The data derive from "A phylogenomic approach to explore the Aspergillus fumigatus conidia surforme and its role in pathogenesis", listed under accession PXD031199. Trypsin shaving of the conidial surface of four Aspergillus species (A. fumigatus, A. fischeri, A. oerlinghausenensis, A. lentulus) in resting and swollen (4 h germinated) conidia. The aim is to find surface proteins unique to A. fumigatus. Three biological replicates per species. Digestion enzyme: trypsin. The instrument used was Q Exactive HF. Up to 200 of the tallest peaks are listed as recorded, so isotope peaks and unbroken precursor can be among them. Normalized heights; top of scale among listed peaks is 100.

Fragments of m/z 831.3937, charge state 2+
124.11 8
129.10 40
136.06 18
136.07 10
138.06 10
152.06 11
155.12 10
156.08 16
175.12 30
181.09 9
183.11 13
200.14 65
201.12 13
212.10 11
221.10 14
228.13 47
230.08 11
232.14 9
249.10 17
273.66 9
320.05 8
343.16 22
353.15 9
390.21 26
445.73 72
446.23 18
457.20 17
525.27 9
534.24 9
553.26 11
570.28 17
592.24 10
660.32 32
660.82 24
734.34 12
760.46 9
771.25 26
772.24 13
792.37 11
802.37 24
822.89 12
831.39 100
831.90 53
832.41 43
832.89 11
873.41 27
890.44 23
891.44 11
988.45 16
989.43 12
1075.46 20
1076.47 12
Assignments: [(175.12, "y1"), (183.11, "LS-H2O internal"), (200.14, "a2"), (201.12, "LS internal"), (228.13, "b2"), (230.08, "DN internal"), (232.14, "y2"), (343.16, "b3"), (390.21, "y4"), (445.73, "y9^2+"), (446.23, "y9^2+ 13C"), (457.20, "b4"), (553.26, "b5-NH3"), (570.28, "b5"), (660.32, "y13^2+"), (660.82, "y13^2+ 13C"), (802.37, "y8-NH3"), (822.89, "precursor-NH3^2+"), (831.39, "precursor^2+"), (831.90, "precursor^2+ 13C"), (873.41, "y9-NH3"), (890.44, "y9"), (891.44, "y9 13C"), (988.45, "y10-NH3"), (1075.46, "y11-NH3"), (1076.47, "y11-NH3 13C")]
Match: NLDNLSDAGSERASGR, very high
Calculated monoisotopic mass: 1660.7765 Da; Explained intensity: 67%; Bond coverage: 8 of 15; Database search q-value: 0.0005; Residues whose order the peaks leave open: N1-L2, S6-D7, A8-R12, A13-S14